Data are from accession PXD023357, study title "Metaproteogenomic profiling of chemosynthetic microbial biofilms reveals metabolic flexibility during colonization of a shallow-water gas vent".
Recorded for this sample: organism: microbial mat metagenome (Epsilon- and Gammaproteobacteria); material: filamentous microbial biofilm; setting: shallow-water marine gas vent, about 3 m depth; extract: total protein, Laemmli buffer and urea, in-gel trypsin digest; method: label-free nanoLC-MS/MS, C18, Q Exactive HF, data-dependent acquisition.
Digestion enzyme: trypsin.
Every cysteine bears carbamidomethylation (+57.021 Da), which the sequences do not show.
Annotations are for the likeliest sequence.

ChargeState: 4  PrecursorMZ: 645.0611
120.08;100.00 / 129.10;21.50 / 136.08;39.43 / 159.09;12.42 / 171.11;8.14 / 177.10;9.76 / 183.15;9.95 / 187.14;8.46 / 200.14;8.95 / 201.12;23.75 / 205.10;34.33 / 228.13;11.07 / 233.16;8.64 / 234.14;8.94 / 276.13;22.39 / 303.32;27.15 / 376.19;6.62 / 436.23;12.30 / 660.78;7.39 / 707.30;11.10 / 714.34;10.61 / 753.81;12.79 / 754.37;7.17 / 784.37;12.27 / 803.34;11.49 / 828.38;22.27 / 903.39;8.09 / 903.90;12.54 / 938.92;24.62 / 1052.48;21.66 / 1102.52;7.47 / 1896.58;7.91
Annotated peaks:
234.14	y2
754.37	y7
753.81	y15^2
803.34	y16^2
903.39	y18^2
938.92	y19^2
1052.48	y21^2
205.10	b2
276.13	b3
129.10	y1-H2O
177.10	a2
171.11	int AV
200.14	int NI-CO
201.12	int SI
228.13	int NI
120.08	imm(F)
136.08	imm(Y)
903.90	y18^2+i
Proposed sequence: FGAVVNIASIVGETGNAGQTNYAASK plus a calcium ion in place of two protons (+37.947 Da), site not determined - toss-up, 40%
Observed mass: 2576.215 Da